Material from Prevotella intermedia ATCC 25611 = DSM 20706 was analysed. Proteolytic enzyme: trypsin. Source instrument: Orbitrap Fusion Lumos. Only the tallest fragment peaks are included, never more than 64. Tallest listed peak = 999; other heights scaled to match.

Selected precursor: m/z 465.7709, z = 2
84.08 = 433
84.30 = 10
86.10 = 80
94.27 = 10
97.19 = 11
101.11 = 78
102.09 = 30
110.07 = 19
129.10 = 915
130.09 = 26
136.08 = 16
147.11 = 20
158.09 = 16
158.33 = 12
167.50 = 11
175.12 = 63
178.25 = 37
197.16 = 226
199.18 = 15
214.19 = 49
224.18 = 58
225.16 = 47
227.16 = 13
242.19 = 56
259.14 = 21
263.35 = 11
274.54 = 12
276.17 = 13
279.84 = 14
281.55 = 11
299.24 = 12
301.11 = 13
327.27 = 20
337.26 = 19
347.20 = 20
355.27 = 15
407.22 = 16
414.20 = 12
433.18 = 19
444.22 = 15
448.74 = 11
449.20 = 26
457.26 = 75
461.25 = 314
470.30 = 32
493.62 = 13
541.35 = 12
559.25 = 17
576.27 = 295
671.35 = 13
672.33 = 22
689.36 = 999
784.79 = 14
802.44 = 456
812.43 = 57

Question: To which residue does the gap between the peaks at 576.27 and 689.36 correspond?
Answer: The step is 113.09; leucine or isoleucine (L/I) has residue mass 113.08 and matches it.

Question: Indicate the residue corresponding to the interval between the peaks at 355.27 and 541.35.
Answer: Difference 186.08, in line with tryptophan (W) (residue mass 186.08).

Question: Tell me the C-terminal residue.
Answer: Lysine, K.

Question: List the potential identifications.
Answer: KIIWNEK, high

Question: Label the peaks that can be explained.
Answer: 689.36: y5, 129.10: y1-H2O, 802.44: y6, 84.08: Imm-K-NH3, 576.27: y4, 86.10: Imm-L/I, 101.11: a1, 457.26: precursor-NH3++, 224.18: b2-H2O, 242.19: b2, 214.19: a2, 225.16: b2-NH3, 130.09: y1-NH3, 672.33: y5-NH3, 147.11: y1, 327.27: a3, 337.26: b3-H2O, 559.25: y4-NH3, 355.27: b3, 671.35: y5-H2O, 541.35: b4

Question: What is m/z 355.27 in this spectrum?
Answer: That peak, m/z 355.27, is b3: the first 3 residues (KII), charge 1+.

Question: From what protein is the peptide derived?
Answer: Uncharacterized protein (D2S45_00045, A0A3R7XZK9), residues 444 to 450.